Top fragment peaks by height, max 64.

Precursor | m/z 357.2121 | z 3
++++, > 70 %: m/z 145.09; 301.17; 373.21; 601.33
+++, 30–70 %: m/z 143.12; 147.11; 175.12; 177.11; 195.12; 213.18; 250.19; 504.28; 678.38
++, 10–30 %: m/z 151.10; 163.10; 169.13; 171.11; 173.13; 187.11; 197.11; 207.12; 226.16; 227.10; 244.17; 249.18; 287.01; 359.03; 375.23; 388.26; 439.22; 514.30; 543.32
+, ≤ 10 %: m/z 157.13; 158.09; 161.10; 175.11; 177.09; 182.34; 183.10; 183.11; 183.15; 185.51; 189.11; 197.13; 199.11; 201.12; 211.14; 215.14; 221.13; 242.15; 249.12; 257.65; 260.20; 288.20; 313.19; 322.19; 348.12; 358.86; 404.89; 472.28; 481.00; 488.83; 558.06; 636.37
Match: IQAREPSLR
Confidence: good
Modifications: none; Calculated mass: 1068.6040 Da; Mass error: +9.8 ppm; Bonds covered: 6 of 8; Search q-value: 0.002; Taxon: Mus musculus; Measured neutral mass: 1068.614 Da; Termini: one end was not made by the enzyme; Order not shown by the fragments: I1-Q2, E5-P6
Peak assignments: 301.17: y5++, 601.33: y5+, 175.12: y1+, 375.23: y3+, 288.20: y2+, 158.09: y1-NH3+, 313.19: b3+, 242.15: b2+

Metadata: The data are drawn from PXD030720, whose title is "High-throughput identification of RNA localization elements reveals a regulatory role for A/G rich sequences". This one is from Mus musculus. Sample details: material: RNA pull-down eluate from differentiated neuronal cell lysate; extract: desthiobiotinylated RNA affinity purification. The digesting enzyme was trypsin. The mass spectrometer was Q Exactive HF. Fragments with a clear isotope pattern were recalculated as singly charged ions.